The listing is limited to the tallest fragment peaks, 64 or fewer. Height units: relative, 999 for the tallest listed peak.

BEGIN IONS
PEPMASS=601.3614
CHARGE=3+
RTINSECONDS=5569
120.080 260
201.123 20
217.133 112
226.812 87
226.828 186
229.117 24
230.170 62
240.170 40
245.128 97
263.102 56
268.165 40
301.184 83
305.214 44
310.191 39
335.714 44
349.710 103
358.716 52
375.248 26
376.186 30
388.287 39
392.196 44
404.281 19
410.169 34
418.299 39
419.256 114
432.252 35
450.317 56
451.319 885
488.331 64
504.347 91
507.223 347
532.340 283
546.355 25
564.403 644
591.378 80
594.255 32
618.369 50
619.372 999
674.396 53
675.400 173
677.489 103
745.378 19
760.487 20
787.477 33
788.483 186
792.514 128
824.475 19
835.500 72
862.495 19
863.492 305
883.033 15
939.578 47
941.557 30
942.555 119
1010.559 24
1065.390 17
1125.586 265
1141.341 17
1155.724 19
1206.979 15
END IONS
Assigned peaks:
451.32	y1
564.40	y2
677.49	y3
792.51	y4
939.58	y5
419.26	b2
532.34	b3
619.37	b4
863.49	b6
1010.56	b7
1125.59	b8
504.35	a3
591.38	a4
835.50	a6
201.12	internal LS
217.13	internal PF-CO
229.12	internal DL
245.13	internal PF
263.10	internal FD
376.19	internal FDL
392.20	internal PFF
410.17	internal FFD
507.22	internal PFFD
120.08	immonium F
305.21	tag ion
Best candidate: (+304.21)-GGLSPFFDLLK(+304.21) (confident)
Elemental formula: C74[13C]14H138N14[15N]4O21
Precursor mass error: -0.6 ppm
Intensity explained: 73%
Organism: Bdellovibrio bacteriovorus
Precursor neutral mass: 1801.062 Da
Residues the ladder does not order: G1-G2, P5-F6

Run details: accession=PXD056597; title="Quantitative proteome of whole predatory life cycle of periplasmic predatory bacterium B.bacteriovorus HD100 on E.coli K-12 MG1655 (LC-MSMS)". In terms of species, the sample is from Bdellovibrio bacteriovorus HD100. Conditions of this sample: strain: HD100 and K-12 MG1655; material: cell pellet; genotype: wild type; medium: Ca/HEPES buffer. Digestion: trypsin. Note that the instrument was Orbitrap Fusion Lumos.